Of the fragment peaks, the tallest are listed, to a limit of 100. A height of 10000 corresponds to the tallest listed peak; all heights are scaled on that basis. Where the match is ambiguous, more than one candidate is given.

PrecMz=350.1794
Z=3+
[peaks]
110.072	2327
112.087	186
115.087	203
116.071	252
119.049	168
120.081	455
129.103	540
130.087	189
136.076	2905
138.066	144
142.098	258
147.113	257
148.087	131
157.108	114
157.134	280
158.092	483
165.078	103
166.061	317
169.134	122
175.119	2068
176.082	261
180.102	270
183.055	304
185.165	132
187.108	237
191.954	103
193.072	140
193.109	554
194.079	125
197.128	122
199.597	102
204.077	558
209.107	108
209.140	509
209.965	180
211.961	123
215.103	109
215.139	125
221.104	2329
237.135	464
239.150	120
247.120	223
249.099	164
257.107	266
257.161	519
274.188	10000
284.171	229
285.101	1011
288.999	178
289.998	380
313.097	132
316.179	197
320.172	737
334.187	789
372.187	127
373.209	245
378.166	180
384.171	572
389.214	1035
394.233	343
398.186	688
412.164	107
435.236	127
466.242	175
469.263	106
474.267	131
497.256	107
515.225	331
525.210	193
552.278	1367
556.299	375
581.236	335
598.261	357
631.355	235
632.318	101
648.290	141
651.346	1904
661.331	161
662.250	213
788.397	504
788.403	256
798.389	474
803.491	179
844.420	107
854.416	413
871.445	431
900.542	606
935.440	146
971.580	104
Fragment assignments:
y1: 175.119
y2: 274.188
y3: 389.214
y4: 552.278
y5: 651.346
y6: 788.403
y7: 935.440
b3: 398.186
b3++: 199.597
b4: 497.256
y1-H2O: 157.108
y1-NH3: 158.092
y2-NH3: 257.161
y3-NH3: 372.187
y7-CH4SO: 871.445
b2-CH4SO: 197.128
b3-CH4SO: 334.187
a4: 469.263
int(DV-CO): 187.108
int(HV-CO): 209.140
int(DV): 215.103
int(HV): 237.135
int(M[+15.9949]H-CO): 257.107
int(M[+15.9949]H): 285.101
int(VYD): 378.166
int(M[+15.9949]HV): 384.171
int(HVYD): 515.225
imm. H: 110.072
imm. R-NH3: 112.087
imm. Y: 136.076
Leading candidate: IM[+15.9949]HVYDVR
Confidence: 99%
Calculated monoisotopic mass: 1047.5172 Da | Explained intensity: 64% | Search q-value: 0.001 | Measured neutral mass: 1047.516 Da | Order not shown by the fragments: none

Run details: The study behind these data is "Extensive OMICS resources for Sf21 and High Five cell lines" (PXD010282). The study's record names Spodoptera frugiperda and Trichoplusia ni. Recorded for this sample: strain: Sf21; material: cells; extract: tryptic peptides, high pH reversed-phase prefractionated; method: MaxQuant Andromeda peak list, HCD FTMS. Proteolytic enzyme: trypsin. Fragments with a clear isotope pattern were recalculated as singly charged ions.